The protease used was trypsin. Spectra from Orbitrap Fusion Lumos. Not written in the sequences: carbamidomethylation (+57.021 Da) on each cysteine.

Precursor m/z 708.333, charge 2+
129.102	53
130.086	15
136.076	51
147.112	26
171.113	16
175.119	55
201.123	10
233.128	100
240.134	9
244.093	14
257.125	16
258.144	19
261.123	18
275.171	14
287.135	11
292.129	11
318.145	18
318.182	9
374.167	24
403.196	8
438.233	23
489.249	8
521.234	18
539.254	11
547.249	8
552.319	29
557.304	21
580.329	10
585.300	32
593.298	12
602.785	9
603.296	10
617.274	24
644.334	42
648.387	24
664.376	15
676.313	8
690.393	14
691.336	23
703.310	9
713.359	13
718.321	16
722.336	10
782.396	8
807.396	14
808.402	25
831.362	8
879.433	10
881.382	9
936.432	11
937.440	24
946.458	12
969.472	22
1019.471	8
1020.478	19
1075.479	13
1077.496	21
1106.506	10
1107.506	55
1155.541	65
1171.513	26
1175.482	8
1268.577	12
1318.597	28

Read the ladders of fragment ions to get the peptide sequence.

In neutral form, the 2+ precursor at m/z 708.333 has a mass of 1414.651 Da.

y-ion series, C-terminus onward, starting at 19.018 (water plus a proton):
y1 147.112: +128.094 = K
y2 275.171: +128.059 = Q
y3 438.233: +163.062 = Y
y4 585.300: +147.067 = F
y5 713.359: +128.059 = Q
y ion 969.472: +256.113 = tentatively Q + Q
y ion 1155.541: +186.069 = a gap that may be W, or A + D, or E + G (this step gives no order)
y ion 1318.597: +163.056 = Y
Step from the final y ion to the whole peptide (MH+): 97.06 = P

b ladder from the N-terminus, baseline proton = 1.007:
b2 261.123: +260.116 = a gap that may be L/I + M(+15.99), or P + Y (this step gives no order)
b3 318.145: +57.022 = G
b ion 703.310: +385.165 = a gap (residues unknown)
b ion 831.362: +128.052 = Q

Across the two ladders, b 318.145 to the complement of y 969.472: 129.05 = E

Reading, N- to C-terminus: PYGE<256.113>QFYQK (unresolved stretches are given as masses).

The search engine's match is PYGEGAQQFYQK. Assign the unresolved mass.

256.113 = GAQ (calculated 256.117)
Peptide mass: 1414.652 Da (calculated).

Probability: 0.99
Ions assigned: 129.10 -> y1-H2O, 130.09 -> y1-NH3, 136.08 -> Imm-Y, 147.11 -> y1, 233.13 -> a2, 244.09 -> int(GEG), 257.13 -> int(GAQ), 258.14 -> y2-NH3, 261.12 -> b2, 275.17 -> y2, 318.15 -> b3, 438.23 -> y3, 585.30 -> y4, 703.31 -> b7, 713.36 -> y5, 831.36 -> b8, 969.47 -> y8, 1155.54 -> y10, 1318.60 -> y11